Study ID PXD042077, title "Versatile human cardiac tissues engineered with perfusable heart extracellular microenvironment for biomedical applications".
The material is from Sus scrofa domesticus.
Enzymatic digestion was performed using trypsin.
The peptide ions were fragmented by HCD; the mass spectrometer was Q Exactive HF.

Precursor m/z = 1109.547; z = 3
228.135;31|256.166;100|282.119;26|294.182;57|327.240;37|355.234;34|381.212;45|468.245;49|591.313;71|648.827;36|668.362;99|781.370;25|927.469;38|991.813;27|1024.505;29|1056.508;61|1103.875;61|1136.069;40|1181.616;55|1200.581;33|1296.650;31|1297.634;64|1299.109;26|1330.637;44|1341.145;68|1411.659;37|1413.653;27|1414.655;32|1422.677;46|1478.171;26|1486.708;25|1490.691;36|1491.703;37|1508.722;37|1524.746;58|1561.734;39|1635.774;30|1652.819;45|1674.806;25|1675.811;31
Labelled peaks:
  256.17 b3
  668.36 y6
  591.31 y10(2+)
  1341.15 y23(2+)
  1297.63 y22(2+)
  1056.51 b9
  1103.88 parent-NH3(3+)
  1524.75 y13
  294.18 y2
  1181.62 y10
  468.25 y4
  1422.68 y24(2+)
  1652.82 y14
  381.21 y3
  1136.07 y20(2+)
  1561.73 b14
  927.47 b8
  327.24 a4
  1411.66 y12
  1491.70 b13 iso1
  1508.72 b27-NH3(2+)
  648.83 y11(2+)
  1490.69 b13
  355.23 b4
  1200.58 y21(2+)
  1675.81 b15 iso1
  1296.65 y11
  228.14 internal-VQ
  1635.77 y14-NH3
  1413.65 y24-H2O(2+)
  1478.17 y25-NH3(2+)
  282.12 internal-SH(+57.02)
  1674.81 b15
  781.37 b14(2+)
  1486.71 y25(2+)
Match: VGVVQYSH(+57.02)EGTFEAIQLDDERIDSLSSFK (prob. 90%)
Elemental formula: C146H224N38O51
Theoretical neutral mass: 3325.6103 Da
Matched intensity: 91%
Bonds covered: 18 of 28
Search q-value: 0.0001
Observed mass: 3325.619 Da
Residues whose order the peaks leave open: V1-V3, G10-E13, E20-D23, S24-L25, F28-K29